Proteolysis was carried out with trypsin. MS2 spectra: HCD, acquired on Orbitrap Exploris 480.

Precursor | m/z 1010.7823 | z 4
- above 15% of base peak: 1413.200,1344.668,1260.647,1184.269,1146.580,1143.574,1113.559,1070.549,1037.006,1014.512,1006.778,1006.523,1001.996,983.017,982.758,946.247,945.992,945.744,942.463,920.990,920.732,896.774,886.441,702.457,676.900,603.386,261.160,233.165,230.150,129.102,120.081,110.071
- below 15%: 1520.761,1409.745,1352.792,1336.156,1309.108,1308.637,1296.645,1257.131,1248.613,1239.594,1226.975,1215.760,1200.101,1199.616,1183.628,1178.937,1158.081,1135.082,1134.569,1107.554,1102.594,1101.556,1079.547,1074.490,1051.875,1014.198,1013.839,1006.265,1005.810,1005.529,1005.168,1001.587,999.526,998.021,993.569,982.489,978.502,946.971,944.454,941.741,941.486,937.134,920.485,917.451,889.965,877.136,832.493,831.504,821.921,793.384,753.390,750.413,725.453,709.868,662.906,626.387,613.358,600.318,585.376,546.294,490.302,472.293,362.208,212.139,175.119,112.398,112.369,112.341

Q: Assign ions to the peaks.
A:
y1	175.119
y9(2+)	546.294
y12(2+)	709.868
y13(2+)	753.390
y14(2+)	821.921
y15(2+)	886.441
y17(2+)	1037.006
y19(2+)	1158.081
y20(2+)	1239.594
y22(2+)	1344.668
y22(3+)	896.774
y23(2+)	1413.200
y23(3+)	942.463
y25(3+)	1013.839
y27(3+)	1070.549
y28(3+)	1113.559
y29(3+)	1146.580
y30(3+)	1184.269
y31(3+)	1226.975
y31(4+)	920.485
y32(3+)	1260.647
y32(4+)	945.744
b2	261.160
b3	362.208
b4	490.302
b5	603.386
b6	702.457
b7	831.504
b9	1001.587
b12	1352.792
b12(2+)	676.900
b24(2+)	1409.745
b29(3+)	1101.556
y22-NH3(2+)	1336.156
b4-H2O	472.293
b5-H2O	585.376
a2	233.165
precursor-H2O(4+)	1006.265
precursor-NH3(4+)	1006.523
int. TK-H2O	212.139
int. TK	230.150
immonium H	110.071
immonium F	120.081
y31(4+) iso1	920.732
y31(4+) iso2	920.990
y32(4+) iso1	945.992
y32(4+) iso2	946.247
precursor-NH3(4+) iso1	1006.778

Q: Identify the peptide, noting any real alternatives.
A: LFTKLVEGITLHPIYNKWDEHSPVMPAGQFPYRR [confident, 99%]